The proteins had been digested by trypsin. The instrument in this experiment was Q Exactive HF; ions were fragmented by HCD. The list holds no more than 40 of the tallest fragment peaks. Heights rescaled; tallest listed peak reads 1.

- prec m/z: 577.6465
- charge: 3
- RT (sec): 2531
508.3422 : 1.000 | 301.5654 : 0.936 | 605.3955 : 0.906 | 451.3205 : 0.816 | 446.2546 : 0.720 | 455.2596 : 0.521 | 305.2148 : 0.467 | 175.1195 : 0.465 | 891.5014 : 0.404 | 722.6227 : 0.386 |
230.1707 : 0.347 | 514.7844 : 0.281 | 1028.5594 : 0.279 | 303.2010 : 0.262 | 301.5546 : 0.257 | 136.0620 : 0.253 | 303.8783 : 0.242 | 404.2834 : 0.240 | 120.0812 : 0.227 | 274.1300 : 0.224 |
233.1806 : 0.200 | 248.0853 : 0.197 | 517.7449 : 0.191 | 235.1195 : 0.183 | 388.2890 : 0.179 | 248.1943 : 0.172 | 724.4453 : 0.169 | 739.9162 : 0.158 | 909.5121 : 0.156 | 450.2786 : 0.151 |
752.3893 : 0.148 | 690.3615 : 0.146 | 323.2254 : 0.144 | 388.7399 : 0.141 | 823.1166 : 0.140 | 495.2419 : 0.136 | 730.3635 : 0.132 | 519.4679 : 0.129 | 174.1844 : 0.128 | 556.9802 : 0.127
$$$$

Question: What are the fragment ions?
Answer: y1 +K[+304.2071] = 451.3205, y2 +G = 508.3422, y3 +P = 605.3955, y3 2+ = 303.2010, b1 +[+304.2071]-V = 404.2834, b5 2+ = 495.2419, y4-H2O = 724.4453, b4-H3PO4 2+ = 388.7399, b5-H3PO4 = 891.5014, b5-H3PO4 2+ = 446.2546, b6-H3PO4 = 1028.5594, b6-H3PO4 2+ = 514.7844, HP internal = 235.1195, imm(F) = 120.0812, tag ion = 305.2148

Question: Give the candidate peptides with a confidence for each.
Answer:
- [+304.2071]-VRS[+79.9663]FDHPGK[+304.2071] 0.99

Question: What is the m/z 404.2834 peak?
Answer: m/z 404.2834 is assigned as b1, that is, the first residue (V), charge 1+.

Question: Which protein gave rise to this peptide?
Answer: 4'-phosphopantetheine phosphatase (Pank4, Q80YV4), residues 61 to 69.